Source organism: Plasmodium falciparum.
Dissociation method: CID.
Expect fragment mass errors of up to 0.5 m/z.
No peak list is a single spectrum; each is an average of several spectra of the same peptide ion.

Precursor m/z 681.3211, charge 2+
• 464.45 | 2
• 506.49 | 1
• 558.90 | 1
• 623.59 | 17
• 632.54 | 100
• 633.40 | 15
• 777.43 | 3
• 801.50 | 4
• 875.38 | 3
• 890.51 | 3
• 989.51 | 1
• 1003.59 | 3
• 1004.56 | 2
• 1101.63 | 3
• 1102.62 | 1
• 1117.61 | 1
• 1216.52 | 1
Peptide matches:
- FSTKS(+79.97)EDIINK, 0.60
- FS(+79.97)TKSEDIINK, 0.25
- FST(+79.97)KSEDIINK, 0.10
Fragment ions, taking the likeliest candidate: 632.54 (prec-H3PO4(2+)), 1003.59 (b9-H3PO4), 875.38 (b7), 890.51 (b8-H3PO4), 1101.63 (b9), 777.43 (b7-H3PO4), 1004.56 (b9-H3PO4 isotope), 464.45 (b4), 1102.62 (b9 isotope), 1117.61 (b10-H3PO4)